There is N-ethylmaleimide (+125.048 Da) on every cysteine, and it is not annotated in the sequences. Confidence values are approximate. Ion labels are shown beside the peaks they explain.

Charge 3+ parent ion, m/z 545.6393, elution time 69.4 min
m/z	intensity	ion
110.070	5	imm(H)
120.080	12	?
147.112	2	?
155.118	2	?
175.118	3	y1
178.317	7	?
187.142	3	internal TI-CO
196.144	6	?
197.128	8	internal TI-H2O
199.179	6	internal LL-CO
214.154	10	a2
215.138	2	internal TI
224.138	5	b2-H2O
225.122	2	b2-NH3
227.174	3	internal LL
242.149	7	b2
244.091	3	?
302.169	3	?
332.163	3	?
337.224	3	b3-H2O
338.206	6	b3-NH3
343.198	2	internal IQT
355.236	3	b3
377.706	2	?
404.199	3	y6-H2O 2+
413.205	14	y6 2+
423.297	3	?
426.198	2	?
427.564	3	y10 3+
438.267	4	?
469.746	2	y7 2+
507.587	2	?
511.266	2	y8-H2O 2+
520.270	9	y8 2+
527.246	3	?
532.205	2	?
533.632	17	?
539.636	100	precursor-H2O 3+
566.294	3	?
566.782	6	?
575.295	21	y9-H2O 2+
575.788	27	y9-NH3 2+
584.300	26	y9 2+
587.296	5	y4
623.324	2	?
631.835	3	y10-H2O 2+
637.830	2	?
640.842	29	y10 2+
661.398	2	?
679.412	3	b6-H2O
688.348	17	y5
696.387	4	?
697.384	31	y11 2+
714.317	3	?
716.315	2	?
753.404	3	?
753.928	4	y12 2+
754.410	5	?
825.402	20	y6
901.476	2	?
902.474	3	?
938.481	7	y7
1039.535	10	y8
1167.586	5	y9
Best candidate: QLLIQTIHTCAIR
Assignment confidence: 99%
Competing matches: nothing close
Theoretical neutral mass: 1633.8974 Da
Precursor error: -0.8 ppm
Bond coverage: 10 of 12
Measured neutral mass: 1633.896 Da

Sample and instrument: Organisms in this study: Yarrowia lipolytica and Rhodotorula toruloides. Peptides were generated by digestion with trypsin. Fragmented by HCD.